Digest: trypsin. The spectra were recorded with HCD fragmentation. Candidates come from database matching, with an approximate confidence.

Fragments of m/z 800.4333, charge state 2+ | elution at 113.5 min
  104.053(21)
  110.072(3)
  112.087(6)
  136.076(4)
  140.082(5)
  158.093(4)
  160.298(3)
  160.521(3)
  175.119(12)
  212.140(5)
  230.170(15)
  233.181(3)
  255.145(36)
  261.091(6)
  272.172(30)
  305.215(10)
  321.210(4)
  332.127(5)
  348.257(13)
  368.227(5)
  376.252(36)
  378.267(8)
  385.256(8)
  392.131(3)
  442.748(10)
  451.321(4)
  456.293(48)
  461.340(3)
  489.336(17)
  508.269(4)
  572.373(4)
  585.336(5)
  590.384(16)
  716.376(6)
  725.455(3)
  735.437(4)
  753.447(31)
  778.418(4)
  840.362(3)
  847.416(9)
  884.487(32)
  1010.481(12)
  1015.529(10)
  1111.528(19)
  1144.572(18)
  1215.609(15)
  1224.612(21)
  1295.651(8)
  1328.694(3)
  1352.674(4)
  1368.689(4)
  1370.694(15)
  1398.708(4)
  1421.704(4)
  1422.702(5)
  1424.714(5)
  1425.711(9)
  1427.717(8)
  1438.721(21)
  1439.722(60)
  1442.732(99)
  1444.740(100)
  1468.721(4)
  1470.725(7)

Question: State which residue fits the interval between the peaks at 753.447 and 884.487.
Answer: Spacing 131.040 -> methionine (M), residue mass 131.040.

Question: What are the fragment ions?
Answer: 175.119 [y1 +R], 272.172 [y2 +P], 385.256 [y3 +L], 456.293 [y4 +A], 585.336 [y5 +E], 716.376 [y6 +M], 847.416 [y7 +M], 1010.481 [y8 +Y], 1111.528 [y9 +T], 1224.612 [y10 +L], 376.252 [b1 +(+304.21)-A], 489.336 [b2 +L], 590.384 [b3 +T], 753.447 [b4 +Y], 884.487 [b5 +M], 1015.529 [b6 +M], 1144.572 [b7 +E], 1215.609 [b8 +A], 1328.694 [b9 +L], 158.093 [y1-17], 255.145 [y2-17], 368.227 [y3-17], 572.373 [b3-18], 735.437 [b4-18], 348.257 [a1], 461.340 [a2], 725.455 [a4], 261.091 [internal-ME], 332.127 [internal-MEA], 392.131 [internal-MME], 104.053 [imm. M], 112.087 [imm. R-17], 136.076 [imm. Y], 305.215 [tag ion]

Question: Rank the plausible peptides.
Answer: (+304.21)-ALTYMMEALPR
Estimated confidence: 99%

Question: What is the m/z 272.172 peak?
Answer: m/z: 272.172 | Ion: y2 | Description: the last 2 residues (PR), charge 1+

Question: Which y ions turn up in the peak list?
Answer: y1, y2, y3, y4, y5, y6, y7, y8, y9 and y10.

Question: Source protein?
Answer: E3 ubiquitin-protein ligase TRIP12 (TRIP12, Q14669, Homo sapiens), residues 504 to 514.